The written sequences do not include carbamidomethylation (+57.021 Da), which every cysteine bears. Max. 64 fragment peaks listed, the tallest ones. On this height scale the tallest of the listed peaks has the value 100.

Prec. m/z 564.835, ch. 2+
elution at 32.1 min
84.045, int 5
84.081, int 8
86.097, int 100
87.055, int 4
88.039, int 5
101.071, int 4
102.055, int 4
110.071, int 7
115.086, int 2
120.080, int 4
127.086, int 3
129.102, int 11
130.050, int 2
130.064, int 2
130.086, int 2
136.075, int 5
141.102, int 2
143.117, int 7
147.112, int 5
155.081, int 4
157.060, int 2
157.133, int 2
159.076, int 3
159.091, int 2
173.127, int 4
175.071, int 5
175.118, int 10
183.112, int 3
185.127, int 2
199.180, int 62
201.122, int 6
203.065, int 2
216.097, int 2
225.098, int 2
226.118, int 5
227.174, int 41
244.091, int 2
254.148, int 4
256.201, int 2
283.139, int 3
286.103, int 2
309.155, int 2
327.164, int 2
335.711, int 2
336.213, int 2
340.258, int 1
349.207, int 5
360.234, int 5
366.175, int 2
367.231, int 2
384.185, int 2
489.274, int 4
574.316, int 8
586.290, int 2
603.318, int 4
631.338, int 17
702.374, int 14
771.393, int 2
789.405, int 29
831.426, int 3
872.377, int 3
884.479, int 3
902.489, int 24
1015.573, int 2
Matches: {"LLLSAGPQTTK": "99%"}
Explained intensity: 78%
Cleavages seen: 8 of 10
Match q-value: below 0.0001
Protein: NAD(P) transhydrogenase, mitochondrial (PHATRDRAFT_23552, B7GC36)
Location: 383-393
Protein's organism: Phaeodactylum tricornutum
Precursor neutral mass: 1127.655 Da
Annotated peaks: 147.11: y1; 349.21: y3; 574.32: y5; 631.34: y6; 702.37: y7; 789.41: y8; 902.49: y9; 1015.57: y10; 227.17: b2; 340.26: b3; 129.10: y1-H2O; 130.09: y1-NH3; 771.39: y8-H2O; 884.48: y9-H2O; 199.18: a2; 127.09: int(GP-CO); 155.08: int(GP); 159.08: int(SA); 173.13: int(LS-CO); 183.11: int(LS-H2O); 201.12: int(LS); 216.10: int(SAG); 226.12: int(PQ); 283.14: int(GPQ); 309.16: int(PQT-H2O); 327.16: int(PQT); 384.19: int(GPQT); 84.05: imm Q-NH3; 84.08: imm K-NH3; 86.10: imm L/I; 101.07: imm Q

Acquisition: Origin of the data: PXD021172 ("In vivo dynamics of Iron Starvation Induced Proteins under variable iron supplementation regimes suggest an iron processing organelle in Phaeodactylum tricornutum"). This sample is of Phaeodactylum tricornutum origin. Digest: trypsin. Acquisition was done on Q Exactive Plus.